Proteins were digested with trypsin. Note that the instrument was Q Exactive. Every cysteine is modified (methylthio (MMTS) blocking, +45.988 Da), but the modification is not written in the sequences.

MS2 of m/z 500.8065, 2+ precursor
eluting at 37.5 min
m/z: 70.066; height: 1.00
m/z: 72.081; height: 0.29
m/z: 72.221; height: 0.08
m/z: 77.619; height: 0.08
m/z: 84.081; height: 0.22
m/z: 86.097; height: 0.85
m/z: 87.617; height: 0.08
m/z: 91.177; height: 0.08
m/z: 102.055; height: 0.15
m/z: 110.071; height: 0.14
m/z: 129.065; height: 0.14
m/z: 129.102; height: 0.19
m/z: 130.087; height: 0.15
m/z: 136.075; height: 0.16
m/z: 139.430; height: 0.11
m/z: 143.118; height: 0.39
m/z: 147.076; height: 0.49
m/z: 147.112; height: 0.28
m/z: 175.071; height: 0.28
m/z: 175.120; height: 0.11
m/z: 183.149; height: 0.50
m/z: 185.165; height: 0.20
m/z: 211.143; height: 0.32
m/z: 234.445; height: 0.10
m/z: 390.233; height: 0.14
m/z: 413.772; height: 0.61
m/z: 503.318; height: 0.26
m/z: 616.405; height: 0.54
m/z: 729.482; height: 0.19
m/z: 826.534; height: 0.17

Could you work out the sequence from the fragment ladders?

Precursor at m/z 500.8065 and 2+, hence neutral mass 999.598 Da.

y-ion ladder, read starting at the C-terminus, from H2O plus a proton (19.018):
y1 147.112: +128.094 = K
y 390.233: +243.121 = perhaps D + K, or R + S (order unknown)
y 503.318: +113.085 = L/I
y 616.405: +113.087 = L/I
y 729.482: +113.077 = L/I
y 826.534: +97.052 = P
Last y ion to MH+: 174.07 = a gap consistent with S + S

These steps get as far as [gap 174.07]PLLL[gap 243.121]K, leaving the gaps open. Any L could be I.

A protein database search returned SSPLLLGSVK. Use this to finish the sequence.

174.07: SS, 174.064 by calculation
243.121: GSV, 243.122 by calculation
Calculated mass 999.596 Da; observed 999.598 Da.

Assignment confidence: near certain
Fragment assignments:
| m/z | ion |
|---|---|
| 147.112 | y1 +K |
| 390.233 | y4 +GSV |
| 503.318 | y5 +L |
| 616.405 | y6 +L |
| 729.482 | y7 +L |
| 826.534 | y8 +P |
| 413.772 | y8²⁺ |
| 175.071 | b2 +SS |
| 129.102 | y1-H2O |
| 130.087 | y1-NH3 |
| 147.076 | a2 |
| 183.149 | internal PL-CO |
| 211.143 | internal PL |
| 70.066 | immonium P |
| 72.081 | immonium V |
| 84.081 | immonium K-NH3 |
| 86.097 | immonium L/I |